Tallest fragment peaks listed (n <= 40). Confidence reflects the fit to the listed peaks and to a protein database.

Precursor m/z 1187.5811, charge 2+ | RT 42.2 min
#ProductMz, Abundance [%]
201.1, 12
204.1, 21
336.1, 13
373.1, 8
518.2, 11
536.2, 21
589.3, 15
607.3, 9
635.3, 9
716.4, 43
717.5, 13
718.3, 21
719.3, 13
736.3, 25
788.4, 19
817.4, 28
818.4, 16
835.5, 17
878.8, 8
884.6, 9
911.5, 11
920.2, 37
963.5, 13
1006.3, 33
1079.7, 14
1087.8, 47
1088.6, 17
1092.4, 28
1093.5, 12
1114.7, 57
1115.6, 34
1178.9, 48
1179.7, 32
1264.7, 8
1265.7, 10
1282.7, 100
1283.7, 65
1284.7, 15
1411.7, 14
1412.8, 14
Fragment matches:
204.1	y2
716.4	y7
1114.7	y11
1282.7	y13
1411.7	y14
884.6	y17 2+
920.2	y18 2+
1006.3	y20 2+
1087.8	y21 2+
201.1	b2
536.2	b5
607.3	b6
736.3	b7
835.5	b8
963.5	b9
1092.4	b10
1264.7	y13-H2O
1265.7	y13-NH3
518.2	b5-H2O
589.3	b6-H2O
718.3	b7-H2O
336.1	a3
817.4	y8 or b8-H2O
1178.9	p-H2O 2+
717.5	y7 M+1
719.3	b7-H2O M+1
1093.5	b10 M+1
1115.6	y11 M+1
1283.7	y13 M+1
1412.8	y14 M+1
Peptide candidates:
#1 SIYGDAEVQEPAPSLTPSRGDGK [firm, 99%]
PTMs: none; Calculated mass: 2373.1448 Da; Precursor error: +1.2 ppm; Intensity explained: 84%; Source protein: MISP family member 3 (Misp3, A0A087WQ89); Stretches of unproven order: S1-I2, G4-D5, P11-A12, P13-T16, P17-D21, G22-K23

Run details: Species sampled: Mus musculus. Nuclear extracts, anti-FLAG M2 magnetic bead IP, on-bead trypsin/LysC digestion, C18 StageTip desalting; nano-LC on 50 cm C18 column, 100 min gradient, Orbitrap Fusion with HCD fragmentation and ion trap MS2; label-free quantification. Conditions of this sample: strain: TX1072 female embryonic stem cell line or derived clone; material: embryonic stem cell nuclear extract; extract: anti-FLAG immunoprecipitation, on-bead digest. Digestion: trypsin. How were the spectra acquired? On Orbitrap Fusion, using HCD. Fragments were measured at unit resolution, so match them within 0.5 m/z.